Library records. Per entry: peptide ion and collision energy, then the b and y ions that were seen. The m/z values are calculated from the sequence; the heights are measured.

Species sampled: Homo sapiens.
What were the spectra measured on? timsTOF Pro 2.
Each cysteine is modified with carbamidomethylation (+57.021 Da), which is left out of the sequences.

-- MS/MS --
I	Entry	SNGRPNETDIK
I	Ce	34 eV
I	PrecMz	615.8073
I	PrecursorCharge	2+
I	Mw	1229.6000
n,peak_mz,int,assignment
1,260.1969,77,y2
2,375.2238,51,y3
3,415.2048,43,b4
4,755.3431,45,b7
5,971.4177,73,b9
6,972.5109,57,y8
7,1084.5018,100,b10

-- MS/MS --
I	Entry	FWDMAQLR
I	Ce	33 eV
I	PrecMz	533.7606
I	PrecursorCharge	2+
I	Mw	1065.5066
n,peak_mz,int,assignment
1,288.2030,19,y2
2,334.1550,21,b2
3,416.2616,8,y3
4,449.1819,14,b3
5,487.2987,14,y4
6,618.3392,88,y5
7,651.2595,18,b5
8,733.3661,100,y6
9,919.4454,24,y7

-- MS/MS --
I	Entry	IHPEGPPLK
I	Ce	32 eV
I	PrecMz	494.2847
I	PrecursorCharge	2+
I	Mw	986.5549
n,peak_mz,int,assignment
1,251.1503,98,b2
2,357.2496,67,y3
3,454.3024,64,y4
4,511.3239,66,y5
5,534.2671,76,b5
6,640.3665,55,y6
7,737.4192,100,y7
8,841.4567,39,b8

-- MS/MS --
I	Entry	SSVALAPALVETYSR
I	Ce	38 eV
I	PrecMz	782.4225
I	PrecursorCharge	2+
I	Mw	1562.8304
n,peak_mz,int,assignment
1,274.1397,73,b3
2,345.1768,83,b4
3,458.2609,44,b5
4,526.2620,34,y4
5,529.2980,46,b6
6,626.3508,49,b7
7,655.3046,40,y5
8,754.3730,41,y6
9,867.4570,36,y7
10,938.4942,32,y8
11,1035.5470,100,y9
12,1038.5830,40,b11
13,1106.5841,49,y10
14,1139.6306,10,b12
15,1219.6681,28,y11
16,1290.7052,38,y12